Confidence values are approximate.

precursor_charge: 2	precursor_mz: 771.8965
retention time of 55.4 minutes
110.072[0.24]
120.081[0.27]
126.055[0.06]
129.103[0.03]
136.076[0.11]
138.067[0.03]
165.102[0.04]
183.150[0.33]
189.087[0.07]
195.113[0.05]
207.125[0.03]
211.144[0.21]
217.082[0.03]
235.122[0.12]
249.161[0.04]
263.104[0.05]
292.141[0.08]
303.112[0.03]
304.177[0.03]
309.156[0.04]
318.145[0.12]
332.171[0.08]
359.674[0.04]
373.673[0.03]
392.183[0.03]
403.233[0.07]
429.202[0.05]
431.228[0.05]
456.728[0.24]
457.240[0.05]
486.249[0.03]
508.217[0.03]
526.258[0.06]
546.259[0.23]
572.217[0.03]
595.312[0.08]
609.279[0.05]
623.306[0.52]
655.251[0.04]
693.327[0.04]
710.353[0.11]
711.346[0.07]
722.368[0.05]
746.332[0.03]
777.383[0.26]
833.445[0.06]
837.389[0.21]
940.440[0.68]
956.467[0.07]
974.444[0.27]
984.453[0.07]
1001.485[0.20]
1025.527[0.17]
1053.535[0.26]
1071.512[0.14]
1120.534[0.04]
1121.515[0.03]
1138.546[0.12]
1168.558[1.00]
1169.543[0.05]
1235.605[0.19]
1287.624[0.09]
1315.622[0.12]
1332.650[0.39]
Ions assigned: y_6 (710.35) | y_9 +PGH (1001.49) | y_10 +H (1138.55) | y_11 +P (1235.61) | y_12 +P (1332.65) | b_2 +PL (211.14) | b_8 (833.45) | y_2-NH3 (263.10) | y_6-NH3 (693.33) | y_9-NH3 (984.45) | y_10-NH3 (1121.52) | y_12-NH3 (1315.62) | a_2 (183.15) | HPG internal (292.14) | PGY internal (318.15) | PPH internal (332.17) | HPGH internal (429.20) | PGYI internal (431.23) | PPHPG internal (486.25) | PGHPGY internal (609.28) | PPHPGH internal (623.31) | immonium H (110.07) | immonium F (120.08) | immonium Y (136.08)
Candidate peptides: {"PLPPHPGHPGYINF": 0.90}
Formula: C75H103N19O17 | Monoisotopic mass: 1541.7779 Da | Precursor mass error: +0.3 ppm | Intensity explained: 42% | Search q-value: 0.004 | Residues the ladder does not order: P1-L2, P6-H8, P9-F14

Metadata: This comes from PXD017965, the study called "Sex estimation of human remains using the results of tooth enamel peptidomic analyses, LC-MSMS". The biological source of the sample is Homo sapiens. Conditions of this sample: material: tooth enamel (archaeological remains). Peptides analyzed as is, no protease digest. Spectra were acquired on Q Exactive.